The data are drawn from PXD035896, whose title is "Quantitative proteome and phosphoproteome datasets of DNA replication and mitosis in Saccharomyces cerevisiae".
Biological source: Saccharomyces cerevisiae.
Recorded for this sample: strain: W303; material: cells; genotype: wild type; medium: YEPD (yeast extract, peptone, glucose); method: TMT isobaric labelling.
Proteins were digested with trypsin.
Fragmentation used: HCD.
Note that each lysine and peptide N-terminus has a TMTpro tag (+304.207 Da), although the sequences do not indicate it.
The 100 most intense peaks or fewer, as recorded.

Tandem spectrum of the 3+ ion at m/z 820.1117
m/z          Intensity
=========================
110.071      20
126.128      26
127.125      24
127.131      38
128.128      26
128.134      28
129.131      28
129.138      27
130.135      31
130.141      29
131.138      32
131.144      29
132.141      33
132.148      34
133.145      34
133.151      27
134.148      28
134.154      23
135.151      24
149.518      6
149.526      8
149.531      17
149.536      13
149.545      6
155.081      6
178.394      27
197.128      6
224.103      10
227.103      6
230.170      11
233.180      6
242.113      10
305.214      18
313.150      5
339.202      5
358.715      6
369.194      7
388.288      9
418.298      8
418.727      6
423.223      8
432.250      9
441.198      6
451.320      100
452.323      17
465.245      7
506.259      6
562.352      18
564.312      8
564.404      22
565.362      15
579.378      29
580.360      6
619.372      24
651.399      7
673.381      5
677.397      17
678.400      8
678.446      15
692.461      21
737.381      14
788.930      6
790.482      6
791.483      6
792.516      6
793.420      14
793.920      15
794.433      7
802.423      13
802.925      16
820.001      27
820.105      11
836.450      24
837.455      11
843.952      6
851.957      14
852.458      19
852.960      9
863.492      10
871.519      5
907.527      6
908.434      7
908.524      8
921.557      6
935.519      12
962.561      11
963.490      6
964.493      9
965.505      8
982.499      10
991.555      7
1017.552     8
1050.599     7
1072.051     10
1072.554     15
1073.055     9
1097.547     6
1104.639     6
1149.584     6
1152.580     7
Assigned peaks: 451.320: y1 +K, 580.360: y2 +E, 651.399: y3 +A, 982.499: y6 +DTD, 418.298: b1 +I, 619.372: b3 +SN, 863.492: b5 +PF, 962.561: b6 +V, 562.352: y2-H2O, 964.493: y6-H2O, 305.214: cleaved tag, 126.128: reporter ion, 127.125: reporter ion, 127.131: reporter ion, 128.128: reporter ion, 128.134: reporter ion, 129.131: reporter ion, 129.138: reporter ion, 130.135: reporter ion, 130.141: reporter ion, 131.138: reporter ion, 131.144: reporter ion, 132.141: reporter ion, 132.148: reporter ion, 133.145: reporter ion, 133.151: reporter ion, 134.148: reporter ion, 134.154: reporter ion, 135.151: reporter ion, 452.323: y1+i, 965.505: y6-H2O+i
Leading candidate: ISNPFVNSTLVDTDAEK
P(correct): 0.99
PTMs: only the fixed ones; Error: -4.7 ppm; Share of listed intensity explained: 52%; Bond coverage: 8 of 16; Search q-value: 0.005; From protein: Histone chaperone RTT106 (RTT106, P40161); Position in protein: 200-216; Species: Saccharomyces cerevisiae; Neutral mass: 2457.313 Da; Residues the ladder does not order: S2-N3, P4-F5, N7-V11, D12-D14